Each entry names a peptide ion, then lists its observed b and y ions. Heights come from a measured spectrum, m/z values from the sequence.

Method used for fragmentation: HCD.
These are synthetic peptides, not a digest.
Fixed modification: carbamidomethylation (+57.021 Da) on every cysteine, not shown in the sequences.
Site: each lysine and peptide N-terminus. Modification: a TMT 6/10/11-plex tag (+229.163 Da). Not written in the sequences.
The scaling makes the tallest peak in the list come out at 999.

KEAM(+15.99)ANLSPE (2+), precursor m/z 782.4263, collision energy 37
148.060 ... 32 y1;
245.113 ... 999 y2;
332.145 ... 129 y3;
503.294 ... 97 b5++;
560.315 ... 655 b6++;
587.428 ... 86 b1;
616.857 ... 193 b7++;
660.373 ... 97 b8++;
716.471 ... 75 b2;
787.508 ... 75 b3;
934.543 ... 21 b4;
1005.580 ... 11 b5;
1119.623 ... 54 b6;
1232.707 ... 21 b7;
1319.739 ... 21 b8

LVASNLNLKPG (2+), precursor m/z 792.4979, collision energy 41
173.092 ... 60 y2;
343.254 ... 999 b1;
442.323 ... 779 b2;
513.360 ... 500 b3;
530.350 ... 280 y3;
600.392 ... 320 b4;
643.434 ... 120 y4;
706.456 ... 240 b9++;
714.435 ... 619 b5;
757.477 ... 90 y5;
827.519 ... 380 b6;
870.561 ... 50 y6;
941.562 ... 599 b7;
984.604 ... 20 y7;
1054.646 ... 290 b8;
1142.673 ... 40 y9;
1241.741 ... 30 y10

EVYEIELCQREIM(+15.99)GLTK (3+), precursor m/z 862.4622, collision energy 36
359.213 ... 837 b1;
376.276 ... 534 y1;
458.281 ... 523 b2;
477.323 ... 314 y2;
590.407 ... 93 y3;
596.850 ... 23 y8++;
621.345 ... 279 b3;
647.429 ... 418 y4;
660.879 ... 23 y9++;
740.894 ... 23 y10++;
750.387 ... 709 b4;
775.398 ... 197 b10++;
794.464 ... 139 y5;
797.436 ... 267 y11++;
839.919 ... 151 b11++;
861.958 ... 81 y12++;
863.471 ... 999 b5;
896.461 ... 105 b12++;
907.548 ... 35 y6;
918.500 ... 128 y13++;
983.021 ... 70 y14++;
992.514 ... 709 b6;
998.490 ... 23 b14++;
1036.591 ... 58 y7;
1055.031 ... 46 b15++;
1064.553 ... 139 y15++;
1105.598 ... 349 b7;
1114.087 ... 105 y16++;
1265.629 ... 105 b8;
1393.687 ... 35 b9

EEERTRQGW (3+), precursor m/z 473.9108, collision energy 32
205.097 ... 90 y1;
262.119 ... 70 y2;
359.213 ... 150 b1;
387.203 ... 100 b4++;
402.217 ... 150 y6++;
437.727 ... 10 b5++;
466.738 ... 999 y7++;
488.255 ... 689 b2;
515.778 ... 80 b6++;
531.260 ... 110 y8++;
546.278 ... 40 y4;
608.318 ... 60 b8++;
647.326 ... 150 y5

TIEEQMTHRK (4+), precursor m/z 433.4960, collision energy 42
223.817 ... 10 y3+++;
266.692 ... 50 y2++;
331.218 ... 999 b1;
335.222 ... 140 y3++;
376.276 ... 260 y1;
385.745 ... 280 y4++;
444.302 ... 639 b2;
451.266 ... 340 y5++;
573.345 ... 340 b3;
579.816 ... 100 y7++;
644.337 ... 30 y8++;
702.387 ... 70 b4;
830.446 ... 20 b5